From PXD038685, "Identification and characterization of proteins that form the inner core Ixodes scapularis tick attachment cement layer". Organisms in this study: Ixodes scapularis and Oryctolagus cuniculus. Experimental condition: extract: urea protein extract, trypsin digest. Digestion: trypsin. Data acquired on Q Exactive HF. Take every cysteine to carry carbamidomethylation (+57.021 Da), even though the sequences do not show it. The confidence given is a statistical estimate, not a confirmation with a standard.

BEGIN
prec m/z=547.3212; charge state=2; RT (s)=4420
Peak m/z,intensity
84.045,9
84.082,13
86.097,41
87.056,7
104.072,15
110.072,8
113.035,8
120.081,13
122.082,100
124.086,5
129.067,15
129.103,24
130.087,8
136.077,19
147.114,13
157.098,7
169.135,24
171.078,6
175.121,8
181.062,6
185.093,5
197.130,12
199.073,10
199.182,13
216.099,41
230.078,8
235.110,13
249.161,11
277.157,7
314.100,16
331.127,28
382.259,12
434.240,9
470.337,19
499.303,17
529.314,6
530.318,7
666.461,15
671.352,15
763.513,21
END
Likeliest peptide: TNDPPVPLIK [near certain, 99%]
Modified residues: none
Explained intensity: 42%
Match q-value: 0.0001
Stretches of unproven order: T1-N2, P5-V6, P7-I9
Annotation: 84.08 [immonium K-17], 86.10 [immonium L/I], 87.06 [immonium N], 129.10 [y_1-18], 130.09 [y_1-17], 147.11 [y_1], 199.07 [b_2-17], 216.10 [b_2], 314.10 [b_3-17], 331.13 [b_3], 382.26 [y_7(2+)], 470.34 [y_4], 666.46 [y_6], 763.51 [y_7]